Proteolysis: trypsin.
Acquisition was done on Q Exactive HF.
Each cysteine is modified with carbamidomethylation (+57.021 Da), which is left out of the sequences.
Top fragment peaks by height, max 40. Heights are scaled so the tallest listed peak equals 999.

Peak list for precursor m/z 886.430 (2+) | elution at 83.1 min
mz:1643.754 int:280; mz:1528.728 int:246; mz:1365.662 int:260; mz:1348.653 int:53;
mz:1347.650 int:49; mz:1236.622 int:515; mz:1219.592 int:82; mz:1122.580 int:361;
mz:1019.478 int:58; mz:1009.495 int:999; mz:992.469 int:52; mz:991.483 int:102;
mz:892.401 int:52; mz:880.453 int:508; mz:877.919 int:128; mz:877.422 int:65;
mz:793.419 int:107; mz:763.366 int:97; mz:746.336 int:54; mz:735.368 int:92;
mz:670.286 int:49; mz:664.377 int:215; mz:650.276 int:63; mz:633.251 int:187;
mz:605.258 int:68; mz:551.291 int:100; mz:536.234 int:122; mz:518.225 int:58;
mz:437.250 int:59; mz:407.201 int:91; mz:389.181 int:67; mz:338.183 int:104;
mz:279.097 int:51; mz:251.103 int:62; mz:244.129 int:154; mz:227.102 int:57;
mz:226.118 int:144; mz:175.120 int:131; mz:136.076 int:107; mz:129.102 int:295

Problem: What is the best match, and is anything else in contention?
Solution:
#1 KDYENIESELNVYR 0.99

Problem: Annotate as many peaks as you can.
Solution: 136.076 (imm Y), 175.120 (y1), 226.118 (b2-H2O), 227.102 (b2-NH3), 244.129 (b2), 251.103 (internal-DY-CO), 279.097 (internal-DY), 338.183 (y2), 389.181 (b3-H2O), 437.250 (y3), 518.225 (b4-H2O), 536.234 (b4), 551.291 (y4), 633.251 (b5-NH3), 650.276 (b5), 664.377 (y5), 735.368 (a6), 746.336 (b6-NH3), 763.366 (b6), 793.419 (y6), 877.422 (p-H2O(2+)), 877.919 (p-NH3(2+)), 880.453 (y7), 892.401 (b7), 991.483 (y8-H2O), 992.469 (y8-NH3), 1009.495 (y8), 1122.580 (y9), 1219.592 (y10-NH3), 1236.622 (y10), 1347.650 (y11-H2O), 1348.653 (y11-H2O isotope), 1365.662 (y11), 1528.728 (y12), 1643.754 (y13)